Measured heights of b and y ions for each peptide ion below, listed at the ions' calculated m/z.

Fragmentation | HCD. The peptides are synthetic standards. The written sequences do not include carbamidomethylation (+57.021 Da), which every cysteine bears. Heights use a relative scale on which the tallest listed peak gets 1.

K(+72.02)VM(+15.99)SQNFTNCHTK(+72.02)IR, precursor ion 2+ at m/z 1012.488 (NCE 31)
```text
1) 175.119;1.000 [y1]
2) 288.203;0.561 [y2]
3) 300.192;0.869 [b2]
4) 447.227;0.995 [b3]
5) 488.319;0.732 [y3]
6) 534.259;0.159 [b4]
7) 589.367;0.609 [y4]
8) 662.318;0.072 [b5]
9) 726.426;0.354 [y5]
10) 776.361;0.112 [b6]
11) 923.429;0.233 [b7]
12) 1024.477;0.030 [b8]
13) 1138.520;0.099 [b9]
```

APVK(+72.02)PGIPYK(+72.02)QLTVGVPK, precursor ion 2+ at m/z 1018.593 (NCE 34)
```text
1) 147.113;0.220 [y1]
2) 169.097;0.529 [b2]
3) 244.166;0.928 [y2]
4) 268.166;0.392 [b3]
5) 343.234;0.057 [y3]
6) 400.255;0.106 [y4]
7) 468.282;1.000 [b4]
8) 598.340;0.052 [b10²⁺]
9) 600.372;0.115 [y6]
10) 651.377;0.136 [y11²⁺]
11) 713.456;0.049 [y7]
12) 735.440;0.378 [b7]
13) 736.430;0.078 [y13²⁺]
14) 841.514;0.067 [y8]
15) 995.556;0.120 [b9]
16) 1195.672;0.109 [b10]
17) 1301.746;0.506 [y11]
18) 1568.905;0.702 [y14]
```

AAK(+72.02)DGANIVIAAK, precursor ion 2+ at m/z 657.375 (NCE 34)
```text
1) 143.081;0.147 [b2]
2) 147.113;0.546 [y1]
3) 218.150;0.288 [y2]
4) 289.187;0.516 [y3]
5) 343.198;0.558 [b3]
6) 402.271;0.431 [y4]
7) 456.743;0.052 [b9²⁺]
8) 458.225;0.093 [b4]
9) 501.340;0.254 [y5]
10) 586.283;0.080 [b6]
11) 586.338;0.131 [y11²⁺]
12) 728.466;0.232 [y7]
13) 799.504;0.139 [y8]
14) 813.410;0.044 [b8]
15) 856.525;0.681 [y9]
16) 912.479;0.064 [b9]
17) 971.552;1.000 [y10]
18) 1171.668;0.137 [y11]
```

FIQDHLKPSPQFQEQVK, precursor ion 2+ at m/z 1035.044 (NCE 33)
```text
1) 147.113;0.112 [y1]
2) 261.160;0.161 [b2]
3) 374.240;0.111 [y3]
4) 641.304;0.513 [b5]
5) 754.388;0.471 [b6]
6) 778.409;0.122 [y6]
7) 882.483;0.239 [b7]
8) 912.457;0.169 [b15²⁺]
9) 1003.521;0.245 [y8]
10) 1187.605;1.000 [y10]
11) 1315.700;0.351 [y11]
12) 1428.785;0.136 [y12]
```

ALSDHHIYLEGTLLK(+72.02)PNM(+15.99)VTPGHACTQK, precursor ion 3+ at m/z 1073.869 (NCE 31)
```text
1) 147.113;0.422 [y1]
2) 185.128;0.174 [b2]
3) 272.160;0.125 [b3]
4) 275.171;0.065 [y2]
5) 376.219;0.186 [y3]
6) 387.187;0.034 [b4]
7) 401.187;0.046 [y7²⁺]
8) 524.246;0.265 [b5]
9) 525.772;0.077 [b9²⁺]
10) 590.293;0.386 [b10²⁺]
11) 618.804;0.067 [b11²⁺]
12) 623.289;0.082 [y11²⁺]
13) 661.305;0.684 [b6]
14) 669.328;1.000 [b12²⁺]
15) 725.870;0.356 [b13²⁺]
16) 728.837;0.021 [y13²⁺]
17) 774.389;0.722 [b7]
18) 782.412;0.365 [b14²⁺]
19) 801.367;0.303 [y7]
20) 882.470;0.710 [b15²⁺]
21) 937.453;0.255 [b8]
22) 988.018;0.087 [b17²⁺]
23) 1050.537;0.137 [b9]
24) 1061.536;0.071 [b18²⁺]
25) 1085.535;0.063 [y19²⁺]
26) 1111.070;0.121 [b19²⁺]
27) 1179.579;0.184 [b10]
28) 1236.601;0.042 [b11]
29) 1342.679;0.181 [b24²⁺]
30) 1450.733;0.419 [b13]
31) 1563.817;0.910 [b14]
32) 1763.933;0.752 [b15]
```

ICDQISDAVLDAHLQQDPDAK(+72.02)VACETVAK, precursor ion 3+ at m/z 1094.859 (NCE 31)
```text
1) 147.113;0.520 [y1]
2) 218.150;1.000 [y2]
3) 274.158;0.004 [y5²⁺]
4) 317.218;0.478 [y3]
5) 418.266;0.813 [y4]
6) 517.208;0.047 [b4]
7) 547.309;0.384 [y5]
8) 632.316;0.040 [y11²⁺]
9) 680.842;0.024 [y12²⁺]
10) 717.324;0.133 [b6]
11) 719.835;0.007 [b13²⁺]
12) 991.486;0.035 [y17²⁺]
13) 1002.456;0.100 [b9]
14) 1010.476;0.087 [b18²⁺]
15) 1027.005;0.104 [y18²⁺]
16) 1067.989;0.008 [b19²⁺]
17) 1103.508;0.026 [b20²⁺]
18) 1115.540;0.028 [b10]
19) 1141.060;0.023 [y20²⁺]
20) 1148.598;0.210 [y10]
21) 1253.100;0.016 [b22²⁺]
22) 1283.626;0.095 [y23²⁺]
23) 1301.604;0.056 [b12]
24) 1368.634;0.046 [b24²⁺]
25) 1475.705;0.026 [y13]
26) 1505.227;0.512 [y27²⁺]
27) 1731.822;0.074 [y15]
28) 1922.891;0.015 [b17]
```

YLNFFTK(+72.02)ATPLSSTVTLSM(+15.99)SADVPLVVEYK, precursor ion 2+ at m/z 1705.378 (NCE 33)
```text
1) 147.113;0.053 [y1]
2) 277.155;0.040 [b2]
3) 310.176;0.179 [y2]
4) 391.198;0.155 [b3]
5) 439.219;0.064 [y3]
6) 538.287;0.192 [y4]
7) 637.356;0.118 [y5]
8) 685.334;0.056 [b5]
9) 786.382;0.093 [b6]
10) 847.492;1.000 [y7]
11) 946.561;0.172 [y8]
12) 1057.535;0.089 [b8]
13) 1061.588;0.080 [y9]
14) 1132.625;0.069 [y10]
15) 1219.657;0.100 [y11]
16) 1453.724;0.085 [y13]
```

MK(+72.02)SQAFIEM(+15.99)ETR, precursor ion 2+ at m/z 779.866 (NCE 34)
```text
1) 175.119;1.000 [y1]
2) 276.167;0.297 [y2]
3) 332.164;0.792 [b2]
4) 405.209;0.073 [y3]
5) 419.196;0.374 [b3]
6) 552.245;0.121 [y4]
7) 618.292;0.095 [b5]
8) 681.287;0.330 [y5]
9) 794.371;0.297 [y6]
10) 878.444;0.219 [b7]
11) 941.440;0.489 [y7]
12) 1012.477;0.487 [y8]
13) 1140.535;0.228 [y9]
14) 1227.567;0.976 [y10]
```